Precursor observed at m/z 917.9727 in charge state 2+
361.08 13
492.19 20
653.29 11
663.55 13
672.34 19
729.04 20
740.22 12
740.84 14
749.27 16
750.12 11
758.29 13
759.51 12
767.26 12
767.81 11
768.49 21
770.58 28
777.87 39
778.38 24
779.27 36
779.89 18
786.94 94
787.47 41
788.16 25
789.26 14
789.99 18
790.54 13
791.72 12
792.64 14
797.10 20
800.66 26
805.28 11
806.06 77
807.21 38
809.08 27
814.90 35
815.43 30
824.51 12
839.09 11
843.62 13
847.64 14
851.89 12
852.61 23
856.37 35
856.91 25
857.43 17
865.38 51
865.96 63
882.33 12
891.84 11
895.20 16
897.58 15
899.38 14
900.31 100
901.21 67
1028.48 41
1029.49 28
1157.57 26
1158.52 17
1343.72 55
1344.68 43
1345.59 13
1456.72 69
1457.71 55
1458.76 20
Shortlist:
1) FDPAKLDQIESVITATS: very strong, 99%
Chemical formula: C81H131N19O29; Calculated mass: 1833.9360 Da; Intensity explained: 37%; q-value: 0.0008; Cleavage: one end was not made by the enzyme
Peak assignments: y4-18 (361.08), y5 (492.19), b6 (672.34), b14^2+ (779.27), y15^2+ (786.94), b7 (787.47), b15^2+ (814.90), b16^2+ (865.38), b9 (1028.48), b9 M+1 (1029.49), b10 (1157.57), b10 M+1 (1158.52), b12 (1343.72), b12 M+1 (1344.68), b13 (1456.72), b13 M+1 (1457.71)

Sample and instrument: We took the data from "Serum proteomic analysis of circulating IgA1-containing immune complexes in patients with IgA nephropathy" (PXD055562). Sample from Homo sapiens. Recorded for this sample: material: blood serum; extract: monomeric IgA1 fraction. Protease used: trypsin. Instrument for these spectra: LTQ Orbitrap Velos. Fragment masses are of low resolution, good to about 0.5 m/z.